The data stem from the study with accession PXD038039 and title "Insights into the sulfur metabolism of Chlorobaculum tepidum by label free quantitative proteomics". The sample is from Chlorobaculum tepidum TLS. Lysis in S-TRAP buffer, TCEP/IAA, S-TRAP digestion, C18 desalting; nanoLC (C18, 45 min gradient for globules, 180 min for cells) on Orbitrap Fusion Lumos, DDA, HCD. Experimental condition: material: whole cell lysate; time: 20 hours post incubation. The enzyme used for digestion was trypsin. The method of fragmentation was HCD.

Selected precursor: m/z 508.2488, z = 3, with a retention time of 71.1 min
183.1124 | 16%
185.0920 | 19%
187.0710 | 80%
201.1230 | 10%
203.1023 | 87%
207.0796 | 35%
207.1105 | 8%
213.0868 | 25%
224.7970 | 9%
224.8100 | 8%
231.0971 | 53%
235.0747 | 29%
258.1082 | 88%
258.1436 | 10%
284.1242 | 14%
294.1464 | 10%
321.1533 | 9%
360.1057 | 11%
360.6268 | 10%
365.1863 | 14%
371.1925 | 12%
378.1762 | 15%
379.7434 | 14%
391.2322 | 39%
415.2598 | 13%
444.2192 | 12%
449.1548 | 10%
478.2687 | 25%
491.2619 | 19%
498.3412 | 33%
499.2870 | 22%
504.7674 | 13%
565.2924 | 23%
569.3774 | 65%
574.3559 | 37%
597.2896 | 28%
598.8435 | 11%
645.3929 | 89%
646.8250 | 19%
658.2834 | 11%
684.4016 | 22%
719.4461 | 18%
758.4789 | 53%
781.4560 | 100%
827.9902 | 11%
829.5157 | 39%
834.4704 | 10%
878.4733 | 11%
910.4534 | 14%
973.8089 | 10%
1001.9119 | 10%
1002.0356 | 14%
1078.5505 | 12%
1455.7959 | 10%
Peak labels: a2 at 203.1023, b2 at 231.0971, y10(2+) at 597.2896, b2-H2O at 213.0868, y4 at 478.2687, y10-CH4SO(2+) at 565.2924, y11(2+) at 646.8250, y6 at 719.4461, y3 at 365.1863, y9 at 1078.5505, DDE internal at 360.1057, y2 at 294.1464, y7 at 834.4704
Peptide call: TEVDDEDLKLAM(ox)K
Match confidence: confident
Next best: nothing close
Chemical formula: C63H107N15O26S; Calculated mass: 1521.7232 Da; Precursor mass error: +0.9 ppm; Explained intensity: 24%; Cleavages seen: 8 of 12; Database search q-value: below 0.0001; Protein: Magnesium-chelatase 67 kDa subunit (bchD, Q93SW0); Taxon: Chlorobaculum tepidum; Neutral mass: 1521.725 Da; Order not fixed by the main ion series: T1-E2, D5-E6, L8-K9, M12-K13
Likely also present: M(ox)SPDAPIIR (2+, m/z 508.27): b2 at 235.0747, y4 at 498.3412, y5 at 569.3774, y6 at 684.4016, y7 at 781.4560